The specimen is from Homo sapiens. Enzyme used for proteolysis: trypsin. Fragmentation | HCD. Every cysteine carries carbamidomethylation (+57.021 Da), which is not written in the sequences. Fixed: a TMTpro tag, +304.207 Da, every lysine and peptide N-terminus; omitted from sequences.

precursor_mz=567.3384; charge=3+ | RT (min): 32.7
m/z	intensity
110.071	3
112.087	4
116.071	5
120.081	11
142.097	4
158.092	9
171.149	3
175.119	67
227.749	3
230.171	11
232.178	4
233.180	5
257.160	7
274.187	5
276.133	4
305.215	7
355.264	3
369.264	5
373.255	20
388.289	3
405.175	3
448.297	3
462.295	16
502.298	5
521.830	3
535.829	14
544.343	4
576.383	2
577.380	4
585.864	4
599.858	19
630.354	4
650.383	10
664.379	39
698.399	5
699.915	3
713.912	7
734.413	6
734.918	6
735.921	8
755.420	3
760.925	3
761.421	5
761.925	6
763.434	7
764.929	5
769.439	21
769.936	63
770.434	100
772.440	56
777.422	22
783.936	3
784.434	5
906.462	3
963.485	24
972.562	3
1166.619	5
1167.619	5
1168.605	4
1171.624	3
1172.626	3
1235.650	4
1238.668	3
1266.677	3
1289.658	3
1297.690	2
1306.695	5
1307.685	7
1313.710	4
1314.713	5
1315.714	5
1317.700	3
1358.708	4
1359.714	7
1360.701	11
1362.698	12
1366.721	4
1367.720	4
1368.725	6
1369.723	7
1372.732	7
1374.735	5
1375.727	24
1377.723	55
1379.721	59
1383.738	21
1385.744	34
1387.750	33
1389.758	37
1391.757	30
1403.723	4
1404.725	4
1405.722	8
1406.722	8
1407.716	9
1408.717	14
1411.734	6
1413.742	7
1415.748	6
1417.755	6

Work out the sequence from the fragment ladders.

Precursor: m/z 567.3384; charge: 3+; neutral mass: 1698.993 Da.

Beginning at water plus a proton (19.018), read the y ions from the C-terminus:
y1 175.119: +156.101 = R
y2 274.187: +99.068 = V
y3 373.255: +99.068 = V
y4 502.298: +129.043 = E
y5 630.354: +128.056 = Q
y6 777.422: +147.068 = F
y7 906.462: +129.040 = E
y8 963.485: +57.023 = G
Between the last y ion and the whole peptide (MH+): 736.52 = K(+304.21) with the terminal +304.21

The matching sequence is KGEFQEVVR, which has a calculated mass of 1698.991 Da.

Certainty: almost certain, 99%
Matched peaks: [(112.087, "imm(R-NH3)"), (120.081, "imm(F)"), (158.092, "y1-NH3"), (175.119, "y1"), (257.160, "y2-NH3"), (274.187, "y2"), (305.215, "tag ion"), (369.264, "b1^2+"), (373.255, "y3"), (405.175, "internal EFQ"), (462.295, "b3^2+"), (502.298, "y4"), (535.829, "b4^2+"), (599.858, "b5^2+"), (630.354, "y5"), (664.379, "b6^2+"), (713.912, "b7^2+"), (763.434, "b8^2+"), (777.422, "y6"), (906.462, "y7"), (963.485, "y8")]